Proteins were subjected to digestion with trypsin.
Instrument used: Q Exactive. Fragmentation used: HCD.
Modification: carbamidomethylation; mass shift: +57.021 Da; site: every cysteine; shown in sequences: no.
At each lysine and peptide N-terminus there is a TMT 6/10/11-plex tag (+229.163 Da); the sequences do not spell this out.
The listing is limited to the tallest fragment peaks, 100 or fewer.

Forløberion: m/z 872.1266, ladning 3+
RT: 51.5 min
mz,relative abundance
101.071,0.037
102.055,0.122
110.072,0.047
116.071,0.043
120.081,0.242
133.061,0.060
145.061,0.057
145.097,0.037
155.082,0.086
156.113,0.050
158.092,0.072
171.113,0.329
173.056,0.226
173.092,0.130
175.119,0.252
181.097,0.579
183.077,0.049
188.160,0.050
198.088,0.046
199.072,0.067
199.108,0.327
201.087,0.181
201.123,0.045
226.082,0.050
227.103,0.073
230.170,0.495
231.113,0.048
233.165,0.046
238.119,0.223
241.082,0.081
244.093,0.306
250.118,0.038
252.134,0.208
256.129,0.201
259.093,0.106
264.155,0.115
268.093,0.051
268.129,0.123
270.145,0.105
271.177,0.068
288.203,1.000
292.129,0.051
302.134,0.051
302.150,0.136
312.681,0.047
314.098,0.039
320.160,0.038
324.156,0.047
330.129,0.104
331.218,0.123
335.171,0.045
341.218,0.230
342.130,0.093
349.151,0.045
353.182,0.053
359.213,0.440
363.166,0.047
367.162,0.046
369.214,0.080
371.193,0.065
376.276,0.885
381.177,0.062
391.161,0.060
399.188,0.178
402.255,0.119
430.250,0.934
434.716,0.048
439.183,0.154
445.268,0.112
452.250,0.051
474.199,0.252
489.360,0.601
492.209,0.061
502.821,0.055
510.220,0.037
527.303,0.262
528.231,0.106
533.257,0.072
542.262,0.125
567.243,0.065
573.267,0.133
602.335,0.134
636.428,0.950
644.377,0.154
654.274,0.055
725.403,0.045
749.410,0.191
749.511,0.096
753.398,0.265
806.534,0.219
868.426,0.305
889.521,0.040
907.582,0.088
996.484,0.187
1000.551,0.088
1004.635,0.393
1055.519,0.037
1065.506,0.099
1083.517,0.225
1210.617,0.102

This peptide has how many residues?
Length: 20 residues.

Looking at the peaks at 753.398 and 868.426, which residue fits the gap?
The residue matching the gap of 115.028 is aspartate (D), residue mass 115.027.

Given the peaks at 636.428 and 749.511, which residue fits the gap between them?
The residue matching the gap of 113.083 is leucine or isoleucine (L/I), residue mass 113.084.

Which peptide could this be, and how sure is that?
EAPPEDQSPTAEEPTGIFLK - secure, 99%

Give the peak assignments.
imm. Q (101.071) | imm. E (102.055) | imm. F (120.081) | intact tag (230.170) | PTG-18 internal (238.119) | PTA-18 internal (252.134) | PTG internal (256.129) | PTA internal (270.145) | TAE internal (302.134) | PPE internal (324.156) | AEE internal (330.129) | a1 (331.218) | PED internal (342.130) | b1 (359.213) | PTGI internal (369.214) | y1 (376.276) | PTAE internal (399.188) | a2 (402.255) | b2 (430.250) | PPED internal (439.183) | y2 (489.360) | y7(2+) (502.821) | b3 (527.303) | PTAEE internal (528.231) | PPEDQ internal (567.243) | y3 (636.428) | PPEDQS internal (654.274) | a5 (725.403) | y4 (749.511) | b5 (753.398) | y5 (806.534) | b6 (868.426) | y6 (907.582) | b7 (996.484) | y7 (1004.635) | a8 (1055.519) | b8-18 (1065.506) | b8 (1083.517)

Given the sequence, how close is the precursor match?
Computed m/z 872.1266, giving 0.0 ppm error.

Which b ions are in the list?
b1, b2, b3, b5, b6, b7 and b8.

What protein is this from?
Myosin-binding protein C, fast-type (Mybpc2, Q5XKE0), residues 33 to 52.

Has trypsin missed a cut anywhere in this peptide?
None present.